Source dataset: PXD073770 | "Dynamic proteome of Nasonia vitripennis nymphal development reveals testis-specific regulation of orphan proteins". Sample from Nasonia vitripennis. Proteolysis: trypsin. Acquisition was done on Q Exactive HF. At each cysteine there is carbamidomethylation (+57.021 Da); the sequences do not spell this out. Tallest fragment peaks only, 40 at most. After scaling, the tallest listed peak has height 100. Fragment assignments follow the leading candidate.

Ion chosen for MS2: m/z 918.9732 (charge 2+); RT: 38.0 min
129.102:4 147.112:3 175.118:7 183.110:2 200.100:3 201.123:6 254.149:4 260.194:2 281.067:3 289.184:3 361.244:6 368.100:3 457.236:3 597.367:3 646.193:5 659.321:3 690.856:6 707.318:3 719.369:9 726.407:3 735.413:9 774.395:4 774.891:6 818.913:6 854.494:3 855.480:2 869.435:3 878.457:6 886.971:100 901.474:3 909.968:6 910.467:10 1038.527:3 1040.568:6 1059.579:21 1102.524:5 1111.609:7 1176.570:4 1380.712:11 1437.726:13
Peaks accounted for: 147.112 y1, 260.194 y2, 361.244 y3, 597.367 y5, 726.407 y6, 1040.568 y9, 1111.609 y10, 1380.712 y13, 690.856 y13++, 1437.726 y14, 719.369 y14++, 818.913 y16++, 869.435 y17++, 201.123 b2, 457.236 b5, 129.102 y1-H2O, 774.395 y15-H2O++, 774.891 y15-NH3++, 183.110 b2-H2O, 254.149 b3-H2O, 909.968 precursor-H2O++, 910.467 precursor-NH3++
Best hit: VTAQGPGDASQVEHVTLK [confident]
Mods: none
Formula: C78H129N23O28
Error: -3.2 ppm
Bonds covered: 11 of 17
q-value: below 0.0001
Protein match: Uncharacterized protein (A0A7M7J570)
Order taken from the database: A3-Q4, P6-D8, S10-V12, H14-V15